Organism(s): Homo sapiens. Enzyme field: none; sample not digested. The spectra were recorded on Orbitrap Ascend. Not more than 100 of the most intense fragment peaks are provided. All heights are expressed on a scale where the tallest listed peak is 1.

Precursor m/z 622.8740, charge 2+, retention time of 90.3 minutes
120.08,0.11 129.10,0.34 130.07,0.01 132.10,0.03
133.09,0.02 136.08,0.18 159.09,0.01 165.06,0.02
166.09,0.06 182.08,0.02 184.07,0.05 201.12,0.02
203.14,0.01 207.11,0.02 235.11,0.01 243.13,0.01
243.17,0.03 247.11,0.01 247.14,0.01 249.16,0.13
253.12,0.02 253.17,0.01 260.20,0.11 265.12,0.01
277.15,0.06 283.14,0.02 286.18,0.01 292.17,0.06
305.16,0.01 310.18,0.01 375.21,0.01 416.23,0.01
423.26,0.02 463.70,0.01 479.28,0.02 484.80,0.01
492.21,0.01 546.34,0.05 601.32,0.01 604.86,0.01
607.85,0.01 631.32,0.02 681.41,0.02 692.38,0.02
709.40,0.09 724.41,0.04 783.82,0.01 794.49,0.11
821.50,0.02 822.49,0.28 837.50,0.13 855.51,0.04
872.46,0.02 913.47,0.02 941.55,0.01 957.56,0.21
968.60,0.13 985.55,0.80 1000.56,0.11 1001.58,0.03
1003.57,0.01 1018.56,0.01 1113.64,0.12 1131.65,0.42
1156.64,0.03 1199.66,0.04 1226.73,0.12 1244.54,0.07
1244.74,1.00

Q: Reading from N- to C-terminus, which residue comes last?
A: L/I = leucine or isoleucine.

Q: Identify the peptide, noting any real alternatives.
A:
- IYIRYLYKL, probability 99%

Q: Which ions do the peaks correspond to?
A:
ion	m/z
y(1)+	132.10
y(2)+	260.20
y(3)+	423.26
y(6)+	855.51
y(7)+	968.60
y(7)++	484.80
y(8)+	1131.65
b(2)+	277.15
b(4)+	546.34
b(5)+	709.40
b(6)+	822.49
b(7)+	985.55
b(8)+	1113.64
y(2)-NH3+	243.17
b(5)-NH3+	692.38
a(2)+	249.16
a(5)+	681.41
a(6)+	794.49
a(7)+	957.56
prec+	1244.74
int(YK)	292.17
immonium Y	136.08

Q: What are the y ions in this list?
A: y1, y2, y3, y6, y7 and y8.

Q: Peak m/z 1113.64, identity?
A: m/z 1113.64 is labelled b(8)+, which refers to the first 8 residues (IYIRYLYK), charge 1+.

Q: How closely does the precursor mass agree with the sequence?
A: Theoretical m/z 622.8737; mass error +0.5 ppm.

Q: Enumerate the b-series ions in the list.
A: b2, b4, b5, b6, b7 and b8.